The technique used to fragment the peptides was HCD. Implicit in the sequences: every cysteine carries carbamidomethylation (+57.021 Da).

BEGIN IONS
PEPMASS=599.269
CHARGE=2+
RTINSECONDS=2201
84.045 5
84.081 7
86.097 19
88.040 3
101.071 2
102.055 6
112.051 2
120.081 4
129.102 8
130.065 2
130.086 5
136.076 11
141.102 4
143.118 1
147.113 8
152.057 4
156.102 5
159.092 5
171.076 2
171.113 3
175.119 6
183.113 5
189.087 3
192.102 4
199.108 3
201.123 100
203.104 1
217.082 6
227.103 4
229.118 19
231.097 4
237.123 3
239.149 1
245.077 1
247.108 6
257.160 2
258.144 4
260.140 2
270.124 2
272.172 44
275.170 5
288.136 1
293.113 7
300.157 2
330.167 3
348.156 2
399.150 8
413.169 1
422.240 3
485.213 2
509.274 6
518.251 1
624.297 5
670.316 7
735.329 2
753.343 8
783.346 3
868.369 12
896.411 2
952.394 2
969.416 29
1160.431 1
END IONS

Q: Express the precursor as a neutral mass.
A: (m/z − 1.00728) × 2 = 1196.523 Da.

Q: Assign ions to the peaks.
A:
147.113,y1+ +K
275.170,y2+ +Q
422.240,y3+ +F
509.274,y4+ +S
624.297,y5+ +D
753.343,y6+ +E
868.369,y7+ +D
969.416,y8+ +T
485.213,y8++
229.118,b2+ +DI
330.167,b3+ +T
129.102,y1-H2O+
130.086,y1-NH3+
257.160,y2-H2O+
258.144,y2-NH3+
735.329,y6-H2O+
952.394,y8-NH3+
88.040,a1+
201.123,a2+
189.087,int TD-CO
217.082,int TD
245.077,int DE
84.045,immonium E-H2O
84.081,immonium K-NH3
86.097,immonium L/I
101.071,immonium Q
102.055,immonium E
120.081,immonium F

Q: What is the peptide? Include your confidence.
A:
1. DITDEDSFQK: 0.99